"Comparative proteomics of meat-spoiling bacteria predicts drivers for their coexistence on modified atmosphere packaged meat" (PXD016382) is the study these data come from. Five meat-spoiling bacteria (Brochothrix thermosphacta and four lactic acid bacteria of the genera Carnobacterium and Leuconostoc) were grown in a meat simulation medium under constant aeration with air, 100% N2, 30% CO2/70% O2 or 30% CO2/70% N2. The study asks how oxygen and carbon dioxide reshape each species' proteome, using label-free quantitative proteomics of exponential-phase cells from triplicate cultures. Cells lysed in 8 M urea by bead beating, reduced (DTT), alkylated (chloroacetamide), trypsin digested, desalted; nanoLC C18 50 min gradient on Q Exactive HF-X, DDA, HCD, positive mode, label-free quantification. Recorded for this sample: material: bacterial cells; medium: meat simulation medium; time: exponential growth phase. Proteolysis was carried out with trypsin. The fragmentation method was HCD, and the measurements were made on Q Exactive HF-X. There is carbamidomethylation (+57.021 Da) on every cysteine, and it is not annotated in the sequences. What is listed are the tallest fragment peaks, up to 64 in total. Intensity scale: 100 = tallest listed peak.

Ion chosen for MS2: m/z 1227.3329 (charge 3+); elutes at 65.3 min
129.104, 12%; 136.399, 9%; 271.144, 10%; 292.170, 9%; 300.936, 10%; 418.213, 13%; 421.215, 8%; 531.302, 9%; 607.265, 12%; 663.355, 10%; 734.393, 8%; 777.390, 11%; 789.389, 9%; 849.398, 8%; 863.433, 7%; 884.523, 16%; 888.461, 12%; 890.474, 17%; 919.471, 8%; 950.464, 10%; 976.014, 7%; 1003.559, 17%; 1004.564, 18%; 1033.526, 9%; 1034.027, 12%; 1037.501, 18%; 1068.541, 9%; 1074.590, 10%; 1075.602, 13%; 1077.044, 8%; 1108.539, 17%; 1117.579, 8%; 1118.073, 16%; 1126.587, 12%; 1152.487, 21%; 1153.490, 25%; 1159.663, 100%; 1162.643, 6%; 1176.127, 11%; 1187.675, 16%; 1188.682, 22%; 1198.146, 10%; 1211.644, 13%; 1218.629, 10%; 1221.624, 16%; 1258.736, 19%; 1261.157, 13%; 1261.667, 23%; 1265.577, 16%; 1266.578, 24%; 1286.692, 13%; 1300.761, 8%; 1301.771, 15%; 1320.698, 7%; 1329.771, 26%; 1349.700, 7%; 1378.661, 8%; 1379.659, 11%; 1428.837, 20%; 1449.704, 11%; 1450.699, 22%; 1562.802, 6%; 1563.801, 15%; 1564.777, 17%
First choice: AAQFIEEVKGNVPSHTEIDSVVAVPALFLQEVSR
Conf.: 90%
Modified residues: none
Intensity explained: 40%
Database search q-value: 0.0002
Source protein: Triosephosphate isomerase (tpiA, A0A1D2K0X9)
Protein positions: 19-52
Taxon: Brochothrix thermosphacta
Observed mass: 3678.977 Da
Residues the ladder does not order: A1-Q3, K9-V12, P13-E17, P25-R34
Fragment matches: 1159.663 is y_10, 1258.736 is y_11, 1329.771 is y_12, 1428.837 is y_13, 271.144 is b_3, 418.213 is b_4, 531.302 is b_5, 789.389 is b_7, 888.461 is b_8, 1286.692 is b_12, 919.471 is b_17++, 976.014 is b_18++, 1033.526 is b_19++, 1077.044 is b_20++, 1126.587 is b_21++, 1211.644 is b_23++, 1261.157 is b_24++, 1117.579 is b_21-H2O++, 1118.073 is b_21-NH3++, 1034.027 is b_19++ 13C, 1261.667 is b_24++ 13C
Probably mixed in: YKELQDIIAILGMDEISDEEK, 2+, precursor 1226.63. Ions: 292.170 is b_2, 421.215 is b_3, 607.265 is y_5, 777.390 is b_6, 849.398 is y_7, 890.474 is b_7, 1003.559 is b_8, 1152.487 is y_10, 1265.577 is y_11, 1300.761 is b_11, 1378.661 is y_12, 1449.704 is y_13